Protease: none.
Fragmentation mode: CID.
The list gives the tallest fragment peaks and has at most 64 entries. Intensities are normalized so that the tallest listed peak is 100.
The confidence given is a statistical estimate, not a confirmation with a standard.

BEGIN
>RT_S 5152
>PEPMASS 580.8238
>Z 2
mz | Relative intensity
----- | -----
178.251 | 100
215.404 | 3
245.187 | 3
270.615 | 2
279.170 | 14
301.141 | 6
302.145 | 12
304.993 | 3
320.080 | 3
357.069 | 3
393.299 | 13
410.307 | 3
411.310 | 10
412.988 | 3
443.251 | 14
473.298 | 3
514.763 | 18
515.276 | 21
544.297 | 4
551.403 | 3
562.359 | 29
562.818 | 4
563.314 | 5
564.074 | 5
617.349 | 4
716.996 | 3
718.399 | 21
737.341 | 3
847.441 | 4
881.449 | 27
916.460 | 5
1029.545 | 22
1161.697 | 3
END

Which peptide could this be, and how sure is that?
SLLETGSDLLL
Confidence: near certain, 99%

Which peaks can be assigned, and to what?
1029.545 b10+
718.399 y7+
443.251 b4+
916.460 b9+
617.349 y6+
544.297 b5+
847.441 y8+
245.187 y2+
473.298 y4+

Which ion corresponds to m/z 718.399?
That peak, m/z 718.399, is y7+: the last 7 residues (TGSDLLL), charge 1+.

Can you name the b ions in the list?
b4, b5, b9 and b10.

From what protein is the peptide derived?
Valine--tRNA ligase, mitochondrial (VARS2, Q5ST30), residues 613 to 623.